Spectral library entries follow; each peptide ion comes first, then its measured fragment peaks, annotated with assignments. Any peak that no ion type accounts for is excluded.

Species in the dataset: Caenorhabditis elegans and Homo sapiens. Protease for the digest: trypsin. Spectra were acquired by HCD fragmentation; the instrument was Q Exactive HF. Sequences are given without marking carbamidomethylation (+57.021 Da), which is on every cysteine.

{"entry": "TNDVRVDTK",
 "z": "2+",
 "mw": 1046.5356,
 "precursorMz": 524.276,
 "peaks": {"248.161": [100, "y2"], "147.113": [74, "y1"], "129.102": [73, "y1-H2O"], "800.391": [64, "b7"], "74.061": [40, "a1"], "84.081": [40, "imm(K-NH3)"], "130.087": [34, "y1-NH3"], "470.273": [33, "int(DVRV)"], "230.150": [20, "y2-H2O"], "832.455": [20, "y7"], "216.098": [16, "b2"], "331.125": [15, "b3"], "717.429": [15, "y6"], "199.072": [13, "b2-NH3"], "783.365": [9, "b7-NH3"], "87.056": [9, "imm(N)"], "101.108": [7, "imm(K)"], "946.498": [6, "y8"], "359.220": [6, "y6++"]}}
Estimated probability: 0.99

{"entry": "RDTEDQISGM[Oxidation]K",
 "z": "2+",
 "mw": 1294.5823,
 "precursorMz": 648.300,
 "peaks": {"616.300": [100, "prec-CH4SO++"], "147.113": [34, "y1"], "129.102": [34, "y1-H2O"], "130.086": [16, "y1-NH3"], "745.312": [13, "b6"], "617.252": [13, "b5"], "374.203": [12, "y4-CH4SO"], "1002.454": [9, "b9"], "101.071": [8, "imm(Q)"], "830.404": [7, "a7"], "858.398": [7, "b7"], "287.171": [6, "y3-CH4SO"], "230.149": [6, "y2-CH4SO"], "351.171": [6, "y3"], "102.056": [5, "imm(E)"], "438.204": [5, "y4"], "294.150": [4, "y2"], "945.442": [4, "b8"], "502.231": [4, "b4"], "272.135": [4, "b2"]}}
Estimated probability: 0.99